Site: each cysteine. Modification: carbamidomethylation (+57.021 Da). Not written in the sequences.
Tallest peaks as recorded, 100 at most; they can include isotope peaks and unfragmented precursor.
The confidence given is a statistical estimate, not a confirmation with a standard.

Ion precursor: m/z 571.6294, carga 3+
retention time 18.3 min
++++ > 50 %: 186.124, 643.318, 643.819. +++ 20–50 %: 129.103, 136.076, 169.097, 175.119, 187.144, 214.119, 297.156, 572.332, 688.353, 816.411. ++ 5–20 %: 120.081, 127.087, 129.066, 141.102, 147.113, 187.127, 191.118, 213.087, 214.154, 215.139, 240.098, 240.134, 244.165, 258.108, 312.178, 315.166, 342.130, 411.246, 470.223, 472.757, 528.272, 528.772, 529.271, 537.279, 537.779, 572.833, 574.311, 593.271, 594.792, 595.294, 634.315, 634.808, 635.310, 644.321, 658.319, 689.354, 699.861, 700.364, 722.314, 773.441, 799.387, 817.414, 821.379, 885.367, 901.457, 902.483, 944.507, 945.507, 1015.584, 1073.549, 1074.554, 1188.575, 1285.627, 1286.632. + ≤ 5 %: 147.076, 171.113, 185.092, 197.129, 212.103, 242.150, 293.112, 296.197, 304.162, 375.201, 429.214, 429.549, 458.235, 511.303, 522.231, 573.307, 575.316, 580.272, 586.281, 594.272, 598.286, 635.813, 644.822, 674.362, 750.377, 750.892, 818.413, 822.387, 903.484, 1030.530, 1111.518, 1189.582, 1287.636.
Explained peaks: y1 +R (175.119), y2 +H (312.178), y3 +V (411.246), y4 +Y (574.311), y5 +N (688.353), y6 +Q (816.411), y7 +K (944.507), y7²⁺ (472.757), y8 +E (1073.549), y8²⁺ (537.279), y9 +D (1188.575), y9²⁺ (594.792), y10 +P (1285.627), y10²⁺ (643.318), y11²⁺ +L (699.861), y12²⁺ +T (750.377), b2 +NV (214.119), b3 +T (315.166), y6-NH3 (799.387), y8-H2O²⁺ (528.272), y9-NH3²⁺ (586.281), y10-H2O²⁺ (634.315), y10-NH3²⁺ (634.808), b3-H2O (297.156), a2 (186.124), internal PD-CO (185.092), internal TL-CO (187.144), internal TL-H2O (197.129), internal PD (213.087), internal TL (215.139), internal PDE (342.130), internal PDEK (470.223), internal PDEKQ (598.286), Imm-Y (136.076), a2 iso1 (187.127), y8-H2O²⁺ iso1 (528.772), y8²⁺ iso1 (537.779), y4 iso1 (575.316), y9²⁺ iso1 (595.294), y10-NH3²⁺ iso1 (635.310), y10-NH3²⁺ iso2 (635.813), y10²⁺ iso1 (643.819), y10²⁺ iso2 (644.321), y10²⁺ iso3 (644.822), y5 iso1 (689.354), y11²⁺ iso1 (700.364), y6 iso1 (817.414), y6 iso2 (818.413), y7 iso1 (945.507), y8 iso1 (1074.554), y9 iso1 (1189.582), y10 iso1 (1286.632), y10 iso2 (1287.636)
Shortlist: {"NVTLPDEKQNYVHR": "99%"}
Mods: none
Molecular formula: C74H117N23O24
Precursor mass error: +1.3 ppm
Matched intensity: 68%
Protein: ATP-dependent RNA helicase DDX1 (DDX1, Q92499)
Position in protein: 589-602
Taxon: Homo sapiens
Measured neutral mass: 1711.866 Da
Residues whose order the peaks leave open: N1-V2

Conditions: Sample organism: Homo sapiens. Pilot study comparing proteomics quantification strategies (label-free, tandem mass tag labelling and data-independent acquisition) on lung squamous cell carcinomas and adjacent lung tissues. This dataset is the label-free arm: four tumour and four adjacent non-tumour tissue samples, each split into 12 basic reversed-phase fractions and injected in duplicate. The fragments were produced by HCD.